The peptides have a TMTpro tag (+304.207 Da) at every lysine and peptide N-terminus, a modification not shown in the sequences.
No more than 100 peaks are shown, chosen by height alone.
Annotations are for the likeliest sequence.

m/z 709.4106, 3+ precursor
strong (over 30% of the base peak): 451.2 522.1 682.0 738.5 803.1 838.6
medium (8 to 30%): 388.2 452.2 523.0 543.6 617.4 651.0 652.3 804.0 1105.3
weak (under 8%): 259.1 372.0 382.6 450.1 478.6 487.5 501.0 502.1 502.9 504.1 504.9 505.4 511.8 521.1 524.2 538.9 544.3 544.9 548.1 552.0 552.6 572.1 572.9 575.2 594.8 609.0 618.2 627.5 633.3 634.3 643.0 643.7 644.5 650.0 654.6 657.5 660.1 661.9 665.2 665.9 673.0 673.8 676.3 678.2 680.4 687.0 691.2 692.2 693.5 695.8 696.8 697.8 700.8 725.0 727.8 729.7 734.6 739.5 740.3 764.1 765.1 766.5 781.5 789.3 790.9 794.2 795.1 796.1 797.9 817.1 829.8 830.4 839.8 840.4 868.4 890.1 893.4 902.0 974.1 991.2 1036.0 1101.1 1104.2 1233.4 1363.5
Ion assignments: y1 = 451.2, y2 = 522.1, y3 = 651.0, y4 = 764.1, b7 = 991.2, b8 = 1104.2, b8²⁺ = 552.6, b9²⁺ = 617.4, b10²⁺ = 682.0, b11²⁺ = 738.5, b12²⁺ = 803.1, b13²⁺ = 838.6, y2-H2O = 504.1, b8-H2O²⁺ = 543.6, y1 M+1 = 452.2, y2 M+1 = 523.0, y4 M+1 = 765.1
Peptide: SILGNTTIEELEAK, near certain
Molecular formula: C81[13C]14H162N18[15N]4O31; Calculated mass: 2125.2127 Da; Share of listed intensity explained: 68%; Bond coverage: 7 of 13; Measured neutral mass: 2125.210 Da; Peptide ends: one end was not made by the enzyme; Residues whose order the peaks leave open: S1-T7

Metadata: The sample derives from Bacillus phage SPO1. The study asks which proteins in Bacillus phage SPO1-infected cell lysate bind the bacterial immune signal 3′3′-cGAMP, as part of discovering the anti-CBASS protein Acb4. Lysates were incubated with buffer, 3′3′-cGAMP or 3′3′-cGG, heated across a temperature gradient, and the soluble proteins were compared by TMT-multiplexed proteome integral solubility alteration (PISA) proteomics. The sample: material: phage-infected cell lysate; extract: soluble protein after heat treatment (PISA); multiplexed conditions: buffer control, 3′3′-cGAMP 200 µM, 3′3′-cGG 200 µM; heat gradient 48–58 °C. The peptides come from proteins digested with trypsin. Instrument = Orbitrap Eclipse; fragmentation = CID. Expect fragment mass errors of up to 0.5 m/z.